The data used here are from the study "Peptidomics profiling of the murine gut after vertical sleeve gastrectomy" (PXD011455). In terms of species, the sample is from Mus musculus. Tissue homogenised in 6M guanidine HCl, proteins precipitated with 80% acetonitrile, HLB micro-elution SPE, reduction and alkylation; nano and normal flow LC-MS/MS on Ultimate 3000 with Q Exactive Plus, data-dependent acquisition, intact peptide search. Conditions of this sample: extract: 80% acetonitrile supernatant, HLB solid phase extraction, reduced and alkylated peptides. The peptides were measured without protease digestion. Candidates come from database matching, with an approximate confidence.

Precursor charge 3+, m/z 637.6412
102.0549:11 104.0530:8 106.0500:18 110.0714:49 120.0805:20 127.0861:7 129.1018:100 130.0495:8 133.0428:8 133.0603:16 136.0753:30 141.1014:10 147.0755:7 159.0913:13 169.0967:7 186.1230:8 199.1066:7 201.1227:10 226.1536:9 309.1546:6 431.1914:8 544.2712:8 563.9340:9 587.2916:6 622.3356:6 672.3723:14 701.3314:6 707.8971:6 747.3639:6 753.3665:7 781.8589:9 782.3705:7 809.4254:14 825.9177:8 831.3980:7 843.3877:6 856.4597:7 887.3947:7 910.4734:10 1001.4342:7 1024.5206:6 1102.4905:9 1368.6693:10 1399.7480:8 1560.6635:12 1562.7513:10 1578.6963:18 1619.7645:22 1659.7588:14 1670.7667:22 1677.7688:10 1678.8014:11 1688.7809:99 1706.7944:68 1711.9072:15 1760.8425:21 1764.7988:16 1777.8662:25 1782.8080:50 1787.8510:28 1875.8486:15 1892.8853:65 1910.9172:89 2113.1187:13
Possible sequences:
1) KPGEFIHTNWTGHGGSVS [almost certain]
Mass error: -2.8 ppm | Share of listed intensity explained: 53% | From protein: 6-phosphogluconate dehydrogenase, decarboxylating (Pgd, Q9DCD0) | Location: 460-477 | Taxon: Mus musculus | Measured neutral mass: 1909.902 Da | Order taken from the database: G3-I6, T11-G12
Annotation: [(106.0500, "y1"), (701.3314, "y8"), (887.3947, "y9"), (1001.4342, "y10"), (1102.4905, "y11"), (843.3877, "y16(2+)"), (1782.8080, "y17"), (226.1536, "b2"), (672.3723, "b6"), (809.4254, "b7"), (910.4734, "b8"), (1024.5206, "b9"), (1368.6693, "b12"), (753.3665, "b13(2+)"), (1562.7513, "b14"), (1619.7645, "b15"), (1706.7944, "b16"), (1764.7988, "y17-18"), (1688.7809, "b16-18"), (1787.8510, "b17-18"), (1678.8014, "a16"), (1910.9172, "parent"), (431.1914, "int PGEF"), (102.0549, "immonium E"), (110.0714, "immonium H"), (120.0805, "immonium F"), (159.0913, "immonium W")]